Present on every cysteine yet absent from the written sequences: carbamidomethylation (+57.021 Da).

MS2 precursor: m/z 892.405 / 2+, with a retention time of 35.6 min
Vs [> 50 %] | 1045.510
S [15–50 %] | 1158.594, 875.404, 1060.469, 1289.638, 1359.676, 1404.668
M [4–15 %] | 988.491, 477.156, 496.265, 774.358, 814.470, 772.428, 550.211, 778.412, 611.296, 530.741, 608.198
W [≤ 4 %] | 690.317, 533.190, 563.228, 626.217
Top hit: ESYDMLGITYDSHPR (0.99)
Formula: C77H114N20O27S
Calculated monoisotopic mass: 1782.7883 Da
Bonds covered: 9 of 14
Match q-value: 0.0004
Protein: NAD(P)H-quinone oxidoreductase subunit J, chloroplastic (ndhJ, P56754)
Position in protein: 113-127
Species: Arabidopsis thaliana
Fragment assignments: 496.27 -> y4, 611.30 -> y5, 626.22 -> b5, 774.36 -> y6, 875.40 -> y7, 988.49 -> y8, 1045.51 -> y9, 1158.59 -> y10, 1289.64 -> y11, 1404.67 -> y12

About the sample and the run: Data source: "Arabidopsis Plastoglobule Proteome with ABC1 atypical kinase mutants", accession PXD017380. The sample was taken from Arabidopsis thaliana. Digest: trypsin. Data acquired on Q Exactive.